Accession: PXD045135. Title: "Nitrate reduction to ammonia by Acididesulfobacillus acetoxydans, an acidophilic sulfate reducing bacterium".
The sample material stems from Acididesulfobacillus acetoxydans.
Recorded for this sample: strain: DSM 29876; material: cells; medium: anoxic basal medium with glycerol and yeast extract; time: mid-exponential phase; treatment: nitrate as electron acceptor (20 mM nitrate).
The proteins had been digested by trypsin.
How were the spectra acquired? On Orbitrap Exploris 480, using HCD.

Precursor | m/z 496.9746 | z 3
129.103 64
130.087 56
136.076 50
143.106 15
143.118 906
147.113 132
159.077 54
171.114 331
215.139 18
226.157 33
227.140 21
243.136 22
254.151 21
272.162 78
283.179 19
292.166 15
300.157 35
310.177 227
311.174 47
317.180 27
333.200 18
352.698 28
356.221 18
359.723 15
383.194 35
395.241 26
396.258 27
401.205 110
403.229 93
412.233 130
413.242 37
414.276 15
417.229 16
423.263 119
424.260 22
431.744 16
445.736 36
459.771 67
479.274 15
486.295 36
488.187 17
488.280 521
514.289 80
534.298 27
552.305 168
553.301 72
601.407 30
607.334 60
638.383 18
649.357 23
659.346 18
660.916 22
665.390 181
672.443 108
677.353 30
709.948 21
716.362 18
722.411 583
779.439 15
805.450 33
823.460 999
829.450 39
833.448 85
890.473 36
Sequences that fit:
* APARPNPIALTLVR	90%
Chemical formula: C67H117N21O17; Calculated mass: 1487.8936 Da; Error: +5.6 ppm; Matched intensity: 4%; Bond coverage: 5 of 13; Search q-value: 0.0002; Precursor neutral mass: 1487.902 Da; Stretches of unproven order: A1-P2, A3-N6, L10-R14
Fragment annotation: 352.698 [b(7)(2+)], 601.407 [y(5)], 607.334 [b(6)], 660.916 [y(12)(2+)], 672.443 [y(6)]
Likely interfering peptide: GLTGLEIYK/2 at m/z 497.29, with 147.113 [y(1)], 171.114 [b(2)], 272.162 [b(3)], 310.177 [y(2)], 423.263 [y(3)], 552.305 [y(4)], 665.390 [y(5)], 722.411 [y(6)], 823.460 [y(7)]